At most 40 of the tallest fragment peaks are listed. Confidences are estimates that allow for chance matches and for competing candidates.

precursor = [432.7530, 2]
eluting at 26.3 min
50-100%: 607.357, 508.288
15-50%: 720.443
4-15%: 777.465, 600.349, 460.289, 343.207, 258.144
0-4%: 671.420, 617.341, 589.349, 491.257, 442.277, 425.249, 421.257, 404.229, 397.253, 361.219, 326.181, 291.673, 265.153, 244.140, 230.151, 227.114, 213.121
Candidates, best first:
1) SGLVSRVF	0.99
PTMs: none
Molecular formula: C39H65N11O11
Error: +5.7 ppm
Matched intensity: 92%
Source protein: Delta(3,5)-Delta(2,4)-dienoyl-CoA isomerase, mitochondrial (Ech1, O35459)
Protein positions: 239-246
Fragment matches:
230.151,a3
244.140,internal-SR
258.144,b3
265.153,y2
291.673,b6-H2O++
343.207,internal-VSR
404.229,y3-NH3
421.257,y3
442.277,internal-VSRV
491.257,y4-NH3
508.288,y4
589.349,y5-H2O
600.349,b6
607.357,y5
720.443,y6
777.465,y7

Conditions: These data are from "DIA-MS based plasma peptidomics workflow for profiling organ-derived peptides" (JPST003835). Source species: Mus musculus. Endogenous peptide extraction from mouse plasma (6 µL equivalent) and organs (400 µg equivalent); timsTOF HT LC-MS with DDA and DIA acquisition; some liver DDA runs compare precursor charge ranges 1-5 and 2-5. No protease digestion was performed before the peptides were measured. Which instrument? timsTOF HT.